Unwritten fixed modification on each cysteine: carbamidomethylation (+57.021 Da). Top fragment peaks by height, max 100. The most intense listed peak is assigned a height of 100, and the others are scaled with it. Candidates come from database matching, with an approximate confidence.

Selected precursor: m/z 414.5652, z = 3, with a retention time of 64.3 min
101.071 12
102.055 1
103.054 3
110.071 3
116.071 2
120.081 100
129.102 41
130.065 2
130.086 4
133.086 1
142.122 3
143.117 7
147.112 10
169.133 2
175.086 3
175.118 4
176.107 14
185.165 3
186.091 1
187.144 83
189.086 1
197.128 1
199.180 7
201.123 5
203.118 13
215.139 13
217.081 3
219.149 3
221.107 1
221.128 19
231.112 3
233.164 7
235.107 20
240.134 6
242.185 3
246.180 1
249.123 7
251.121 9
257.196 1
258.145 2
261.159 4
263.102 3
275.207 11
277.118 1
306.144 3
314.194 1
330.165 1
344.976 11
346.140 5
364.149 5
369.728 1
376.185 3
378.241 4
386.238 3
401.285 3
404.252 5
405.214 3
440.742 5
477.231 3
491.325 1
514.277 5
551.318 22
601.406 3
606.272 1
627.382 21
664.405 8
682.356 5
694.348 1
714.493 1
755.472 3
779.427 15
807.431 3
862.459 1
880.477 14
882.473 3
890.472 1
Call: TLFTDLFEKK
Confidence in the match: confident, 99%
Alternative assignments: none found
Chemical formula: C59H92N12O17
Monoisotopic mass: 1240.6703 Da
Share of listed intensity explained: 69%
Bonds covered: 8 of 9
From protein: Casein kinase I isoform gamma-1 (CSNK1G1, Q9HCP0)
Location: 309-318
Species: Homo sapiens
Precursor neutral mass: 1240.674 Da
Order not fixed by the main ion series: T1-L2
Fragment annotation:
147.112: y1+
275.207: y2+
404.252: y3+
551.318: y4+
664.405: y5+
779.427: y6+
880.477: y7+
440.742: y7++
514.277: y8++
215.139: b2+
129.102: y1-H2O+
130.086: y1-NH3+
257.196: y2-H2O+
386.238: y3-H2O+
862.459: y7-H2O+
197.128: b2-H2O+
187.144: a2+
189.086: int. TD-CO
217.081: int. TD
221.128: int. FT-CO
231.112: int. FT-H2O
233.164: int. LF-CO
240.134: int. EK-H2O
249.123: int. FT
258.145: int. EK
261.159: int. LF
277.118: int. FE
330.165: int. TDL
346.140: int. FTD-H2O
364.149: int. FTD
376.185: int. DLF
405.214: int. FEK
477.231: int. LFTD
102.055: E immonium
120.081: F immonium

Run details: Organism: Homo sapiens. Experimental condition: material: ejaculated spermatozoa. The protease here was trypsin. The method of fragmentation was HCD.